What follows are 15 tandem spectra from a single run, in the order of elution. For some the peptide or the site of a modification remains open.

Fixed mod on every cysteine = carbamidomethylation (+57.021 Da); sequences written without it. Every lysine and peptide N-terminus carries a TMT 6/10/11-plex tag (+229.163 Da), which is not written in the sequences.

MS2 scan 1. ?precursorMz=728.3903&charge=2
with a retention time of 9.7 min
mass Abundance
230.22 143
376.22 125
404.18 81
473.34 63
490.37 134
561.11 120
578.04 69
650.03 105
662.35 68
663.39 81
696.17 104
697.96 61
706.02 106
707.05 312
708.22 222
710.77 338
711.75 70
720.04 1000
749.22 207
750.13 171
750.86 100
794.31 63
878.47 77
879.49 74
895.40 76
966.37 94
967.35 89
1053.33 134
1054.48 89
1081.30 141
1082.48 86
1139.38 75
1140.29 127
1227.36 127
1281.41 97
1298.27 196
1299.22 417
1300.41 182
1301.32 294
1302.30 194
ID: SSSSESTANK
Chance of being right: 99%
Other contenders: none found
Labelled peaks:
y1	376.22
y2	490.37
y3	561.11
y4	662.35
y5	749.22
y6	878.47
y9	1139.38
b2	404.18
b4	578.04
b5	707.05
b6	794.31
b7	895.40
b8	966.37

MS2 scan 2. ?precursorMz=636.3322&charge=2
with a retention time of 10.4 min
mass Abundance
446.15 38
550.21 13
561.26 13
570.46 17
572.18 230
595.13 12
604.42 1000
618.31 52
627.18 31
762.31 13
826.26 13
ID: TDM[Oxidation]ESSK
Chance of being right: 90%
Other contenders: none found
Labelled peaks:
y3	550.21
prec-18^2	627.18

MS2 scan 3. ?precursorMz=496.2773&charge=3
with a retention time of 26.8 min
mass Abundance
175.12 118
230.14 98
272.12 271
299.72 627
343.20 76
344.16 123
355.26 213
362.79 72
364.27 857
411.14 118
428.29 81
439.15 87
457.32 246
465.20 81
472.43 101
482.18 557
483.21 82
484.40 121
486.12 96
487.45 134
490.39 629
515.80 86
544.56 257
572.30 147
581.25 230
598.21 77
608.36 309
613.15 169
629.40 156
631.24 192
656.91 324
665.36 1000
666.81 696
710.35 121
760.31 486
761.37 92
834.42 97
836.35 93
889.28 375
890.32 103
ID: NLSSEEVARPR
Chance of being right: 99%
Other contenders: none found
Labelled peaks:
y1	175.12
y2	272.12
y3	428.29
y5	598.21
y5^2	299.72
y6^2	364.27
y8^2	472.43
y9^2	515.80
y10^2	572.30
b1	344.16
b2	457.32
b4	631.24
b5	760.31
b6	889.28
b9^2	608.36
b10^2	656.91
y3-17	411.14
y6-18^2	355.26
b2-18	439.15
prec-18^3	490.39
b5 iso1	761.37
b6 iso1	890.32

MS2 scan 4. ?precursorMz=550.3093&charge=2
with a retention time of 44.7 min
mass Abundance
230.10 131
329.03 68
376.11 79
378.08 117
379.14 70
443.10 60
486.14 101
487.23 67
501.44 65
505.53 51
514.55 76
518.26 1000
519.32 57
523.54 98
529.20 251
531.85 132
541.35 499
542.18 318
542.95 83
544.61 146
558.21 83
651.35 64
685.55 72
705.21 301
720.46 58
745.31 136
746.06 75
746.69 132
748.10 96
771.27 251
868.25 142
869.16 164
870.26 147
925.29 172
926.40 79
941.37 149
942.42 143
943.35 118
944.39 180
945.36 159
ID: VNVYYGR
Chance of being right: 98%
Other contenders: none found
Labelled peaks:
y4	558.21
y6	771.27
b1	329.03
b2	443.10
b4	705.21
b5	868.25
b6	925.29
y3-17	378.08
prec-18^2	541.35
b6 iso1	926.40

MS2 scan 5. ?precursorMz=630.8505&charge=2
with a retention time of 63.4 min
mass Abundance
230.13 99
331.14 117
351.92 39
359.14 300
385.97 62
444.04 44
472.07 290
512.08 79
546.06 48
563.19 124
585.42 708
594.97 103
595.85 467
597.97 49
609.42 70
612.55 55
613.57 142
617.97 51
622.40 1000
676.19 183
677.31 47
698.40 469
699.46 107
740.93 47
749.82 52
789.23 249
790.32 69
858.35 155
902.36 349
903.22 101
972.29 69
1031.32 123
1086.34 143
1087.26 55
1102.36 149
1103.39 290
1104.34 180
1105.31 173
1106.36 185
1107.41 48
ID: ELLLCNNR
Chance of being right: 99%
Other contenders: none found
Labelled peaks:
y4	563.19
y5	676.19
y6	789.23
y7	902.36
b1	359.14
b2	472.07
b3	585.42
b4	698.40
b5	858.35
b6	972.29
b7	1086.34
y3-17	385.97
y4-17	546.06
a1	331.14
a2	444.04
y5 iso1	677.31
b4 iso1	699.46
y6 iso1	790.32
y7 iso1	903.22
b7 iso1	1087.26

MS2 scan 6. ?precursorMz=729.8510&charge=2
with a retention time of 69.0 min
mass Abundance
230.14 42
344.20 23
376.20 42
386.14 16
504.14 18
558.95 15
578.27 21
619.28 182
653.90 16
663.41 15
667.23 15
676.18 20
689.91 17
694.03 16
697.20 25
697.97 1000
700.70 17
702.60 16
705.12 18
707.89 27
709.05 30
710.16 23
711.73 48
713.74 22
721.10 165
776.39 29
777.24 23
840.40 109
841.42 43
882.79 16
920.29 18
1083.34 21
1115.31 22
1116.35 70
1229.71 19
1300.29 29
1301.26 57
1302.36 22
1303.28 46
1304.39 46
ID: NCDMM[Oxidation]WK
Chance of being right: 70%
Other contenders: NCDM[Oxidation]MWK (prob. 25%)
The fragments leave the site open.
Labelled peaks for the first candidate:
y1	376.20
y4	840.40
y6	1115.31
b1	344.20
b2	504.14
b3	619.28
b6	1083.34
prec-18^2	721.10
y4 iso1	841.42

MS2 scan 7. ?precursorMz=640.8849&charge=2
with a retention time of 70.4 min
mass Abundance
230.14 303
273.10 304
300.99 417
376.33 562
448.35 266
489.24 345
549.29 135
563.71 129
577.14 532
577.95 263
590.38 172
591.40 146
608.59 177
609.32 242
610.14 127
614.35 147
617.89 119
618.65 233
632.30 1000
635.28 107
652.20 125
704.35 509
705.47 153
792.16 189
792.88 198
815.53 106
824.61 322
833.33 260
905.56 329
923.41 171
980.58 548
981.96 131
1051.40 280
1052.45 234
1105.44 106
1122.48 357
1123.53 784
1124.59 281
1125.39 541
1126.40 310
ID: AFENTLK
Chance of being right: 99%
Other contenders: none found
Labelled peaks:
y1	376.33
y2	489.24
y3	590.38
y4	704.35
y5	833.33
y6	980.58
b1	300.99
b2	448.35
b3	577.14
b5	792.16
b6	905.56
a1	273.10
a3	549.29
b3 iso1	577.95
y4 iso1	705.47

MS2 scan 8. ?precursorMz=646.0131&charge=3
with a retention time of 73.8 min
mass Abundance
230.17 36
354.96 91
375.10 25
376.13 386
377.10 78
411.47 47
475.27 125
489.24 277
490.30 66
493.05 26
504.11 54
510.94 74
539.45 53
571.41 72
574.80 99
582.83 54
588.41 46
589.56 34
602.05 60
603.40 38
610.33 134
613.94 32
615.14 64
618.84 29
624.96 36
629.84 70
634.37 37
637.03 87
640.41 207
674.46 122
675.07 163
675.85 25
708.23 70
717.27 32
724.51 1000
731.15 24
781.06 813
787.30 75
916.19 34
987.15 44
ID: NTGSCQEAAAEVLK
Chance of being right: 90%
Other contenders: none found
Labelled peaks:
y1	376.13
y2	489.24
y3	588.41
y10^2	674.46
b8^2	539.45
b9^2	574.80
b10^2	610.33
b11^2	675.07
b12^2	724.51
b13^2	781.06
prec-18^3	640.41
y1 iso1	377.10
y2 iso1	490.30

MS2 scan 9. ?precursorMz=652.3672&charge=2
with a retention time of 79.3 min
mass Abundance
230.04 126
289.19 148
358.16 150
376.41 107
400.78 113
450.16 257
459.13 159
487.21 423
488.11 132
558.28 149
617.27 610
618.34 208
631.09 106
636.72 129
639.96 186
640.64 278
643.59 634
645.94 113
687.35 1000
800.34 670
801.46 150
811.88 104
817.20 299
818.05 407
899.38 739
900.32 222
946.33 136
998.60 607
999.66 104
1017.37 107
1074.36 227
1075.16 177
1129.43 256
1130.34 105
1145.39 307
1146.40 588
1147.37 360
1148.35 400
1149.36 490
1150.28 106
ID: GAEAELVVMR
Chance of being right: 99%
Other contenders: none found
Labelled peaks:
y5	617.27
y8	946.33
y9	1017.37
b2	358.16
b3	487.21
b4	558.28
b5	687.35
b6	800.34
b7	899.38
b8	998.60
b9	1129.43
a3	459.13
prec-18^2	643.59
b3 iso1	488.11
y5 iso1	618.34
b6 iso1	801.46
b7 iso1	900.32
b8 iso1	999.66
b9 iso1	1130.34

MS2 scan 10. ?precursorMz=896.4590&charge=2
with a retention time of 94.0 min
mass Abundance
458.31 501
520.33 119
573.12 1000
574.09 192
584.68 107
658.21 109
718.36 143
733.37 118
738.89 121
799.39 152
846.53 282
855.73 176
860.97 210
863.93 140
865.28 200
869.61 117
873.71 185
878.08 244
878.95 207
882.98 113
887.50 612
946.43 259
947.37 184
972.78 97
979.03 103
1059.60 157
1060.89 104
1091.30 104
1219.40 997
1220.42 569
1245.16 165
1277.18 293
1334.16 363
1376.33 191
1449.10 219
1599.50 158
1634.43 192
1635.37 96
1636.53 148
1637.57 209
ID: LDDCLGGTSEVIQR
Chance of being right: 90%
Other contenders: none found
Labelled peaks:
y9	946.43
y10	1059.60
y11	1219.40
y12	1334.16
b2	458.31
b3	573.12
b4	733.37
b10	1277.18
b11	1376.33
b13-18	1599.50
prec-18^2	887.50
b3 iso1	574.09
y9 iso1	947.37
y11 iso1	1220.42

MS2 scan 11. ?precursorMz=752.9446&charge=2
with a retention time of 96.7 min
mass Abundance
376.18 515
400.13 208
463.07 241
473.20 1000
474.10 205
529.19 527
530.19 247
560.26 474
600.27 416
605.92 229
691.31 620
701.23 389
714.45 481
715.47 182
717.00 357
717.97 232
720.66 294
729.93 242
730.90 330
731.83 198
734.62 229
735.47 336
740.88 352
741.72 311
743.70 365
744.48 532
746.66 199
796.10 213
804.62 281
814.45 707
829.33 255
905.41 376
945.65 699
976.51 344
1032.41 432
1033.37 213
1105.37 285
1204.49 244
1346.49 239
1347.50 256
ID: AVEATLMSPK
Chance of being right: 99%
Other contenders: none found
Labelled peaks:
y1	376.18
y2	473.20
y3	560.26
y4	691.31
y6	905.41
y7	976.51
y9	1204.49
b2	400.13
b3	529.19
b4	600.27
b5	701.23
b6	814.45
b8	1032.41
prec-18^2	743.70
y2 iso1	474.10
b3 iso1	530.19
b8 iso1	1033.37

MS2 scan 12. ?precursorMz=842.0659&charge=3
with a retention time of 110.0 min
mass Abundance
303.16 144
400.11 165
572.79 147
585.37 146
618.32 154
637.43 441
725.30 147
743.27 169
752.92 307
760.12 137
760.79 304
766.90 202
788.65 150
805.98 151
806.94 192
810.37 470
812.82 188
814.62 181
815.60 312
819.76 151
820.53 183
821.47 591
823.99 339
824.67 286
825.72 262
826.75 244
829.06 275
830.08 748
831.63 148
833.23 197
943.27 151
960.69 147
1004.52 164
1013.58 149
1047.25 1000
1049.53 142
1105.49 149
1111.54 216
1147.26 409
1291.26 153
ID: GLPSSASDM[Oxidation]SLQTEEQWEAGR
Chance of being right: 90%
Other contenders: none found
Labelled peaks:
y3	303.16
y5	618.32
y8	1004.52
y9	1105.49
b2	400.11
b13^2	760.79
b17^2	1047.25
b18^2	1111.54
b19^2	1147.26
b11-18^2	637.43

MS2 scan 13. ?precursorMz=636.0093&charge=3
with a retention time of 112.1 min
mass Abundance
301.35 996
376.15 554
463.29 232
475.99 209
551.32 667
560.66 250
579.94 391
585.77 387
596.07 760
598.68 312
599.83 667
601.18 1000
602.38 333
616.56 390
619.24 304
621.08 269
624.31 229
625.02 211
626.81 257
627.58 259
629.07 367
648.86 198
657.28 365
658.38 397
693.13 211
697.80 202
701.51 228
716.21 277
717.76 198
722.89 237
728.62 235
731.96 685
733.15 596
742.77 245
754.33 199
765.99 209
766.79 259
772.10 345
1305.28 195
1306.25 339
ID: WLQPDSYADPQK
Chance of being right: 99%
Other contenders: none found
Labelled peaks:
y1	376.15
y3	601.18
y3^2	301.35
y4	716.21
y6^2	475.99
y9^2	625.02
b3	657.28
b4	754.33
b7^2	560.66
b8^2	596.07
b9	1305.28
b10^2	701.51
b11^2	765.99
b7-18^2	551.32
a3	629.07
y3 iso1	602.38

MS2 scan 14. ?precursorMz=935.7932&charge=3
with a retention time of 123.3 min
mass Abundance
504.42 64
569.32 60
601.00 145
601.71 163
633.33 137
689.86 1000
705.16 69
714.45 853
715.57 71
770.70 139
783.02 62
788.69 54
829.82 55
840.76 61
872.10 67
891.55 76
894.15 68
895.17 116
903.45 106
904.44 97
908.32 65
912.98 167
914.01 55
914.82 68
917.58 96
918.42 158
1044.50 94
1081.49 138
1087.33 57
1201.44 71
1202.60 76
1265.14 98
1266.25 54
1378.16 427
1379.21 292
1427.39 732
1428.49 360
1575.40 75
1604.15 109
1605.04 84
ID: ACSEGCWGQIPEPETQLEQK
Chance of being right: 90%
Other contenders: none found
Labelled peaks:
y8	1201.44
y8^2	601.71
y10	1427.39
y10^2	714.45
y11^2	770.70
b6	894.15
b9	1265.14
b10	1378.16
b10^2	689.86
y10-18^2	705.16
y3 or b9^2	633.33
b9 iso1	1266.25
b10 iso1	1379.21
y10 iso1	1428.49

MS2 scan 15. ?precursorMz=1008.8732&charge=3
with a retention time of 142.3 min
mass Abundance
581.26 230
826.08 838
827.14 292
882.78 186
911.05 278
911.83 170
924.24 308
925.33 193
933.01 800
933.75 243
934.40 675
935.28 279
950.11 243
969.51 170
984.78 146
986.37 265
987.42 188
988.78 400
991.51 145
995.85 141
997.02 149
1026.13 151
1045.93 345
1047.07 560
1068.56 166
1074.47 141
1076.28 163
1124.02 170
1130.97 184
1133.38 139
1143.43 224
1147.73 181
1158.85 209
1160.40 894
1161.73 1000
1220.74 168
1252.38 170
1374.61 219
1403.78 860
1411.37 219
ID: RVSGGSGSSSSPFLDLTPEPGAAVYK
Chance of being right: 60%
Other contenders: none found
Labelled peaks:
y7	934.40
y9	1160.40
y11	1374.61
y15^2	924.24
b15^2	826.08
b16^2	882.78
b17^2	933.01
b19^2	1045.93
b22^2	1158.85
y9-17	1143.43
b9-18	986.37
b10-17	1074.47
y7 iso1	935.28

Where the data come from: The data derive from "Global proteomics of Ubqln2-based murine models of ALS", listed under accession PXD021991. Organisms in this study: Homo sapiens and Mus musculus. Experimental condition: material: hippocampus; tmt channels: Ubqln2 knockout and wild type littermates mixed; method: TMT10-plex SPS-MS3, Orbitrap Fusion; fraction: 10. The peptides come from proteins digested with trypsin. Fragmentation was carried out by CID. Fragment masses are of low resolution, good to about 0.5 m/z.